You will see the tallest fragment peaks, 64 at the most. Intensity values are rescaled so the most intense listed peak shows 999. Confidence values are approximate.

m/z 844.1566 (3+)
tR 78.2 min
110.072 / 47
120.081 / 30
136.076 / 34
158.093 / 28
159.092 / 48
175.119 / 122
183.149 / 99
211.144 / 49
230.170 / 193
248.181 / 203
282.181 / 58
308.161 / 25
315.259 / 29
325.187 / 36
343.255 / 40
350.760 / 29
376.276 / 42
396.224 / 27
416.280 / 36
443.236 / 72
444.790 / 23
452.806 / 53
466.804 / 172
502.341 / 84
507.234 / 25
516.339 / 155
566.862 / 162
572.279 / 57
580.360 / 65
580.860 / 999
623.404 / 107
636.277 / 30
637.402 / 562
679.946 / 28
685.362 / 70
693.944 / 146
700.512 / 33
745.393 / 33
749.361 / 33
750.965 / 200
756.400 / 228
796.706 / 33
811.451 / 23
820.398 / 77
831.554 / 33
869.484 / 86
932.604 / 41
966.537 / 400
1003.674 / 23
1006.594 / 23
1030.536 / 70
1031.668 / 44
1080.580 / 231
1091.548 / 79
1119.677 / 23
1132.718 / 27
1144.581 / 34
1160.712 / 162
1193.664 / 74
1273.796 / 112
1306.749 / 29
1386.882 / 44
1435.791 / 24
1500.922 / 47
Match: (+229.16)-IK(+229.16)MTVELINPIAIEQGM(+15.99)R (prob. 99%)
PTMs: a TMT 6/10/11-plex tag on the N-terminus, a TMT 6/10/11-plex tag on K2 and oxidation on M17 | Formula: C106[13C]8H198N26[15N]2O31S2 | Calculated mass: 2529.4428 Da | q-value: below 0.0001 | Protein: Elongation factor Tu (tuf, P33171) | Location: 372-389 | Taxon: Synechococcus elongatus | Order not fixed by the main ion series: P10-I11, Q15-M17
Matched peaks: y1-NH3 158.09, y1 175.12, internal PI-CO 183.15, internal PI 211.14, tag ion 230.17, internal PIA 282.18, a1 315.26, internal INP 325.19, b1 343.26, b2^2+ 350.76, internal NPIA 396.22, b3^2+ 416.28, y4-CH4SO 443.24, b4^2+ 466.80, y4 507.23, b5^2+ 516.34, y5-CH4SO 572.28, b6^2+ 580.86, y5 636.28, b7^2+ 637.40, y6-CH4SO 685.36, b8^2+ 693.94, b2 700.51, y6 749.36, b9^2+ 750.97, y7-CH4SO 756.40, y7 820.40, b3 831.55, y8-CH4SO 869.48, b4 932.60, y9-CH4SO 966.54, a5 1003.67, y9 1030.54, b5 1031.67, y10-CH4SO 1080.58, a6 1132.72, y10 1144.58, b6 1160.71, y11-CH4SO 1193.66, b7 1273.80, y12-CH4SO 1306.75, b8 1386.88, y13-CH4SO 1435.79, b9 1500.92

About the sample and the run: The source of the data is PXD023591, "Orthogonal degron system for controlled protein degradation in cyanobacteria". The sample under study is from Synechococcus elongatus PCC 7942 = FACHB-805. Sample conditions: strain: PCC 7942; method: TMT labelling, nanoLC-MS/MS Q Exactive HF-X, HCD DDA; mixed conditions: uninduced, 2 h induced, 4 h induced degron system (3 replicates each). Proteins were subjected to digestion with trypsin.